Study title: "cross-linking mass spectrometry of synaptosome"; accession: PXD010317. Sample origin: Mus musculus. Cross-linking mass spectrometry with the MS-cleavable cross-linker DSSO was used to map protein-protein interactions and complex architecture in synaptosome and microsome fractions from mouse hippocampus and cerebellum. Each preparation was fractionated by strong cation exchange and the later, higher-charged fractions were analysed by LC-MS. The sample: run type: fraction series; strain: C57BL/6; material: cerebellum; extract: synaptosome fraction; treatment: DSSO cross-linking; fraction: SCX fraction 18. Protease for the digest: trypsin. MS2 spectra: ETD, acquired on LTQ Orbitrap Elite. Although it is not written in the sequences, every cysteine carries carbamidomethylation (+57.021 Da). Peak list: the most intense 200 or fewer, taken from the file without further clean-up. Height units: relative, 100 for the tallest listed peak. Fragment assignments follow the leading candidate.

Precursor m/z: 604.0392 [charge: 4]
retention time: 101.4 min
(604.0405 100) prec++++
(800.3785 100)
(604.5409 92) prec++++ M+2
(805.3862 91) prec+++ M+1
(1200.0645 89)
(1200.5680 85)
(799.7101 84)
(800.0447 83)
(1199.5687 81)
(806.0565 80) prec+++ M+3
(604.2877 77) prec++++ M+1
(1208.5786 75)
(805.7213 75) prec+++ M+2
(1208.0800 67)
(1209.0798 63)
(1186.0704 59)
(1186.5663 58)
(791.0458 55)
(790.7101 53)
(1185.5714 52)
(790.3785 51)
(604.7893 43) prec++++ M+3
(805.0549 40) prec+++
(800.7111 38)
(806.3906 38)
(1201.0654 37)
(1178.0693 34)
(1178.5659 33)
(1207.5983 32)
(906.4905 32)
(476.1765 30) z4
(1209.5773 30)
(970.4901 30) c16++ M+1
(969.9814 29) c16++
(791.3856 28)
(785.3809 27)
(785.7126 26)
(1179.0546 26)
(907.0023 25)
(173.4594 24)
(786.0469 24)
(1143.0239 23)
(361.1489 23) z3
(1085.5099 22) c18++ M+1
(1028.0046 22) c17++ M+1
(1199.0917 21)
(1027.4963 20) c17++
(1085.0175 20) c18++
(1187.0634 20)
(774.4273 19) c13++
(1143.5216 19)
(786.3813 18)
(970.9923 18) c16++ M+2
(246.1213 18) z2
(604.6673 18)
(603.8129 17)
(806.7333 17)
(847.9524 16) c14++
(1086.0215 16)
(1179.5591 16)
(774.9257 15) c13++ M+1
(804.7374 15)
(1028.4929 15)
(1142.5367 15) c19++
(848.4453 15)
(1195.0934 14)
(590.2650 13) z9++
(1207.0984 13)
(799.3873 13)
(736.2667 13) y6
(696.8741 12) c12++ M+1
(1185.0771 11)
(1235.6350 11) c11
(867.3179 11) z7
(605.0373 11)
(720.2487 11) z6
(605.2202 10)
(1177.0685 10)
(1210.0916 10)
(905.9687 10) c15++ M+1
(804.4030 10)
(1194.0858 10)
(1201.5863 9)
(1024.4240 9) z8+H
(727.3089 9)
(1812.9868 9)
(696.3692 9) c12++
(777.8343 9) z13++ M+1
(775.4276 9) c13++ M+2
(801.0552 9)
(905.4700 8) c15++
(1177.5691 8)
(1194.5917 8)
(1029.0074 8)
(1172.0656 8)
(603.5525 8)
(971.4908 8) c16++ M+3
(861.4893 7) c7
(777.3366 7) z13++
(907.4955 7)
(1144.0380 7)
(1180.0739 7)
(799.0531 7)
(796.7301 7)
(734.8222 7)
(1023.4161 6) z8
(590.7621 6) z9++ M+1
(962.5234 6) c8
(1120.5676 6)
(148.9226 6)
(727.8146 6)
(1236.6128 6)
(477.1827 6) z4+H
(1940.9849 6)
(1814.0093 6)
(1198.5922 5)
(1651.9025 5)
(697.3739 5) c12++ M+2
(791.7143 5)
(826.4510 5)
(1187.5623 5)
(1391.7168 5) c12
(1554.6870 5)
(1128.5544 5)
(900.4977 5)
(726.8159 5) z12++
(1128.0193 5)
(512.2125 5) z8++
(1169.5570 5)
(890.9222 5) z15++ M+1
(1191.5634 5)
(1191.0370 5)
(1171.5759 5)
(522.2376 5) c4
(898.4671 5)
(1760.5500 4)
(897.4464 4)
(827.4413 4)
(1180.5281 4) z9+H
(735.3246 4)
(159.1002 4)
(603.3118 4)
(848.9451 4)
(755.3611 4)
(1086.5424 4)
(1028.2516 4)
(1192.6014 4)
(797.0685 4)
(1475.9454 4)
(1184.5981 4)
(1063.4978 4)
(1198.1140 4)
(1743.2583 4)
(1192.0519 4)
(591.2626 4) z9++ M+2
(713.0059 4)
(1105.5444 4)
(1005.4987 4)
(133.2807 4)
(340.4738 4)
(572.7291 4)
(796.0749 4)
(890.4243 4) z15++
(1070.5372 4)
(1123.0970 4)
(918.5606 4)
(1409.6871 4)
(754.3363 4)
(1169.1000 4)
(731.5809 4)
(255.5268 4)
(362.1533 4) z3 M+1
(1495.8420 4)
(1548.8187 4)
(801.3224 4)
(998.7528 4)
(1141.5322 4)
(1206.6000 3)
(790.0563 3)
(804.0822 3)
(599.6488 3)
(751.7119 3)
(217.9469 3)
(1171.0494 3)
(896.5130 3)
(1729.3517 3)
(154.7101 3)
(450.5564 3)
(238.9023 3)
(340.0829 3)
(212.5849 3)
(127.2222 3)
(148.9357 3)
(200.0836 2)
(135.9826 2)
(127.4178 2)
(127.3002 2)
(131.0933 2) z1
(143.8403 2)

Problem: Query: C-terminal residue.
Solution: Lysine (K)

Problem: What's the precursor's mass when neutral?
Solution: Computed: 2412.128 Da. Method: (m/z − 1.00728) × 4.

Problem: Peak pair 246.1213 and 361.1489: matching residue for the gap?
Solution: With a residue mass of 115.0269, aspartate (D) matches the gap of 115.0276.

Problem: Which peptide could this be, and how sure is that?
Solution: {"EFNNLLITGTDRRFDEDDDK": "99%"}

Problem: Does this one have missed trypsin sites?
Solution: The missed-cleavage count is 2, with no cut after R12 and R13.

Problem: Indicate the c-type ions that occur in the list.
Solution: c4, c7, c8, c11, c12, c13, c14, c15, c16, c17, c18 and c19.